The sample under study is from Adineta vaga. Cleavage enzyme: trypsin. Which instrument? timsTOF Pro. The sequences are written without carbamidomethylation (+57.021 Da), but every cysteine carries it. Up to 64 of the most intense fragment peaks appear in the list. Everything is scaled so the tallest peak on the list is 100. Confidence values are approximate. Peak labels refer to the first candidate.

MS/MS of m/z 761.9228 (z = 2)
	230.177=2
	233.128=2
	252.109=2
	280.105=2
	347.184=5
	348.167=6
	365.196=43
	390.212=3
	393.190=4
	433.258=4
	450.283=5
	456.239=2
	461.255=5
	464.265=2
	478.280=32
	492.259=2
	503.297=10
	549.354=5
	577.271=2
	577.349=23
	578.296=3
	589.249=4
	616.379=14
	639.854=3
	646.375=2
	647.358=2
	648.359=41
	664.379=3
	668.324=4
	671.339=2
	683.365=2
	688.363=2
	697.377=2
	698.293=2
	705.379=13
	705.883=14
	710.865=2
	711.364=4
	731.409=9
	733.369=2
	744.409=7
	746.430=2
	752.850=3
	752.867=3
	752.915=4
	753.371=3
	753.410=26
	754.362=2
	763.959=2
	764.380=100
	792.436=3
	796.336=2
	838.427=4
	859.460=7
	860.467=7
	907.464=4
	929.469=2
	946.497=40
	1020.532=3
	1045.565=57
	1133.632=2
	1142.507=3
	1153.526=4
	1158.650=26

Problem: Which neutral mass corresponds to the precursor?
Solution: 1521.831 Da, where the mass equals 2 times (m/z − 1.00728).

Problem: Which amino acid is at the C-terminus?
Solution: Arginine (R).

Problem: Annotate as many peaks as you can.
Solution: [(390.21, "y3"), (503.30, "y4"), (616.38, "y5"), (731.41, "y6"), (859.46, "y7"), (946.50, "y8"), (1045.57, "y9"), (1158.65, "y10"), (648.36, "y11(2+)"), (705.38, "y12(2+)"), (365.20, "b3"), (478.28, "b4"), (577.35, "b5"), (664.38, "b6"), (792.44, "b7"), (907.46, "b8"), (1133.63, "b10"), (929.47, "y8-17"), (639.85, "y11-17(2+)"), (347.18, "b3-18"), (348.17, "b3-17"), (461.26, "b4-17"), (646.38, "b6-18"), (647.36, "b6-17"), (450.28, "a4"), (549.35, "a5"), (752.92, "p-18(2+)"), (753.41, "p-17(2+)"), (252.11, "internal NH"), (464.27, "internal NHIV"), (705.88, "y12(2+) iso1"), (860.47, "y7 iso1")]

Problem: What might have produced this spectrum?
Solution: INHIVSQDLLSQR (prob. 0.99)

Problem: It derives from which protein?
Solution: Cilia- and flagella-associated protein 44 (EDS130_LOCUS14588, A0A814GE15, Adineta ricciae), residues 495 to 507; it is shared, with other genes numbering 3.

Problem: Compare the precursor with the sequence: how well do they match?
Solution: The m/z should be 761.9204 in theory, so the error is +3.1 ppm.

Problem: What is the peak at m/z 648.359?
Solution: The ion y11(2+) accounts for m/z 648.359: the last 11 residues (HIVSQDLLSQR), charge 2+.